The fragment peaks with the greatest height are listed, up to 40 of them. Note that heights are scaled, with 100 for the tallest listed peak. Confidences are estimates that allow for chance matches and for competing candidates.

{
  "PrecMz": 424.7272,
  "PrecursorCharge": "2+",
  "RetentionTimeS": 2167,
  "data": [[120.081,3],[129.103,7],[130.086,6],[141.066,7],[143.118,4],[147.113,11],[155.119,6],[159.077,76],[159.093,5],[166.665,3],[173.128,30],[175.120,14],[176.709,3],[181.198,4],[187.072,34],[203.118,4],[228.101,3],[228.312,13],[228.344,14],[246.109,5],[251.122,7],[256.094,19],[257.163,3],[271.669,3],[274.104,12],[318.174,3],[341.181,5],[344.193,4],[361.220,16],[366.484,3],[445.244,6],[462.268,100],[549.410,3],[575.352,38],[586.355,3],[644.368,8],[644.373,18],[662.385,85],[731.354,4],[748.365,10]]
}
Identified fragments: 159.077 is a2, 175.120 is y1, 187.072 is b2, 246.109 is a3, 256.094 is b3-H2O, 257.163 is y2-NH3, 274.104 is b3, 344.193 is y3-NH3, 361.220 is y3, 445.244 is y4-NH3, 462.268 is y4, 575.352 is y5, 644.373 is y6-H2O, 662.385 is y6
Peptide candidates:
* DASITSVR (99%)
PTMs: none | Elemental formula: C34H61N11O14 | Theoretical neutral mass: 847.4399 Da | Mass error: -0.1 ppm | Explained intensity: 71% | Bond coverage: 5 of 7 | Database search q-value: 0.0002 | Protein's organism: Kingella kingae | Precursor neutral mass: 847.440 Da | Order not shown by the fragments: D1-A2, S6-V7

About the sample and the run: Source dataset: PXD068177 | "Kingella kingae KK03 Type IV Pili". Origin (species): Kingella kingae PYKK081. Recorded for this sample: strain: KK03; genotype: wild type; material: purified type IV pili; medium: chocolate agar. Protease: trypsin. Note that the instrument was Orbitrap Exploris 480.